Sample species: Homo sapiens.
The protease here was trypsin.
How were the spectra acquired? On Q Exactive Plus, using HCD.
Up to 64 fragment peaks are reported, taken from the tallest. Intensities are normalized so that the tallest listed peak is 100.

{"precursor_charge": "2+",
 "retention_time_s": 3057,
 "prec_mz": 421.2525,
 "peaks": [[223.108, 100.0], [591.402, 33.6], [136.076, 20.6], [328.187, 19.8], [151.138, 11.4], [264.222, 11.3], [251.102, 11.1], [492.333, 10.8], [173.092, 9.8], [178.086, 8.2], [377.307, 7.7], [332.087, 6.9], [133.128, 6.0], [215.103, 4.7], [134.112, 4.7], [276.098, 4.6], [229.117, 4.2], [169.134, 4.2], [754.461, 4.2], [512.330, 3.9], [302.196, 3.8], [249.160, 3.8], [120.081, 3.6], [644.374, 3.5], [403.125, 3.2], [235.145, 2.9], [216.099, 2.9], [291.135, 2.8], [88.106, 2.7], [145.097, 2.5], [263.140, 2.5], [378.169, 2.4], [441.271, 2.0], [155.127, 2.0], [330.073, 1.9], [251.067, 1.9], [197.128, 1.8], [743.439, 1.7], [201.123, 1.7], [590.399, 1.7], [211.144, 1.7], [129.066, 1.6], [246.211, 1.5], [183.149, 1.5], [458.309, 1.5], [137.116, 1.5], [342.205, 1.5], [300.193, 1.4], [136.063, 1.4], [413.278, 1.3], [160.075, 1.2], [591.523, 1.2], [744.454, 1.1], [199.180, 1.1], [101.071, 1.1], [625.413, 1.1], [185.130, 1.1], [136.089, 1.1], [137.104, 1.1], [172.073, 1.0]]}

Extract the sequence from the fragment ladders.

With a charge of 2+, the precursor at m/z 421.2525 amounts to 840.490 Da as a neutral molecule.

Series: y; read from: C-terminus; start: water plus a proton (19.018):
y1 151.138: +132.120 = K(+4.03)
y2 264.222: +113.084 = L/I
y3 377.307: +113.085 = L/I
y4 492.333: +115.026 = D
y5 591.402: +99.069 = V
y6 754.461: +163.059 = Y
From the last y ion to the whole peptide (MH+): 87.04 = S

The peptide in the match is SYVDLLK(+4.03), at 840.489 Da by calculation. The steps do not tell L from I, so the letters chosen there are not shown by the ladders.

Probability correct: 99%
Fragment annotation: 133.13 (y1-H2O+), 134.11 (y1-NH3+), 136.08 (Y immonium), 151.14 (y1+), 201.12 (internal-DL-CO), 215.10 (internal-VD), 223.11 (a2+), 229.12 (internal-DL), 235.15 (internal-YV-CO), 246.21 (y2-H2O+), 251.10 (b2+), 263.14 (internal-YV), 264.22 (y2+), 328.19 (internal-VDL), 342.21 (internal-DLL), 377.31 (y3+), 378.17 (internal-YVD), 441.27 (internal-VDLL), 492.33 (y4+), 591.40 (y5+), 754.46 (y6+)